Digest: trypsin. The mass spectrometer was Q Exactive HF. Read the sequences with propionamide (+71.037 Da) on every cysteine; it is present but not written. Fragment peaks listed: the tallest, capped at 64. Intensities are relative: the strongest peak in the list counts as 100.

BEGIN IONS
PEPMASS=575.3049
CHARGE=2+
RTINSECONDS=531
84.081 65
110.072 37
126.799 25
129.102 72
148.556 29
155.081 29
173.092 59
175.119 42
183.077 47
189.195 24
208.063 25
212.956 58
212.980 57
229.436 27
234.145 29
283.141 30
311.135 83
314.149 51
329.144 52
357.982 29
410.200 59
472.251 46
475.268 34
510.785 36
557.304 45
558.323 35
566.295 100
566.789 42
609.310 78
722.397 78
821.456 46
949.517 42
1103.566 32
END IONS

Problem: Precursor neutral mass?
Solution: 1148.595 Da, calculated as (m/z − 1.00728) × 2.

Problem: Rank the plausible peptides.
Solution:
#1 EAGAVIHTHSK [0.99]

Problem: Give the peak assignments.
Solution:
566.295,precursor-H2O++
311.135,b4-H2O
609.310,y5
722.397,y6
129.102,y1-H2O
84.081,imm. K-NH3
173.092,a2
410.200,b5-H2O
329.144,b4
183.077,b2-H2O
472.251,y4
821.456,y7
566.789,precursor-NH3++
949.517,y9
110.072,imm. H
510.785,y10++
475.268,y9++
234.145,y2

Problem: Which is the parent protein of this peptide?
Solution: Methylthioribulose-1-phosphate dehydratase (APIP, Q0VCJ2), residues 109 to 119.